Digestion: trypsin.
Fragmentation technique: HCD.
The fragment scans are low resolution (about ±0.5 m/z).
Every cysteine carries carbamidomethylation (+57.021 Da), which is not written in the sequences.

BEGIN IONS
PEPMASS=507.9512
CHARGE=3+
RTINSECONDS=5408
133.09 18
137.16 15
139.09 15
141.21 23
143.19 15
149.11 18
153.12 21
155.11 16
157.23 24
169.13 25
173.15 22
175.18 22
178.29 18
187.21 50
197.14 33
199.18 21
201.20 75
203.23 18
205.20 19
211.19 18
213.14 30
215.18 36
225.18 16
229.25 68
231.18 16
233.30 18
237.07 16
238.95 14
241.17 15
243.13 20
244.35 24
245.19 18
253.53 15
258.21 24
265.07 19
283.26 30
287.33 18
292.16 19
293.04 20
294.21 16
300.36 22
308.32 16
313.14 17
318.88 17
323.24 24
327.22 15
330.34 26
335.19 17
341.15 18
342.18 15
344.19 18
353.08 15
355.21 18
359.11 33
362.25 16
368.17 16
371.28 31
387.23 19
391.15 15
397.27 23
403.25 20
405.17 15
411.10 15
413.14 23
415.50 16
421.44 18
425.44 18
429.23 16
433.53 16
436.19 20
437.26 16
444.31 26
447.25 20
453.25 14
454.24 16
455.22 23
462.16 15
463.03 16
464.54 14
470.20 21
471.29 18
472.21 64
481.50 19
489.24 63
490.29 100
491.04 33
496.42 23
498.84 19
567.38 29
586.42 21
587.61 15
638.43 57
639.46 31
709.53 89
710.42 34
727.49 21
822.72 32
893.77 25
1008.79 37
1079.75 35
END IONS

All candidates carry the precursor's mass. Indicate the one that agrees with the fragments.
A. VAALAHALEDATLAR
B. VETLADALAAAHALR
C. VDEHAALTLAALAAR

Chosen: B (VETLADALAAAHALR).

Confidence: secure
Peak labels: 175.18 = y1 | 201.20 = a2 | 229.25 = b2 | 330.34 = b3 | 359.11 = y3 | 567.38 = y5 | 638.43 = y6 | 639.46 = y6 M+1 | 709.53 = y7 | 710.42 = y7 M+1 | 822.72 = y8 | 893.77 = y9 | 1008.79 = y10 | 1079.75 = y11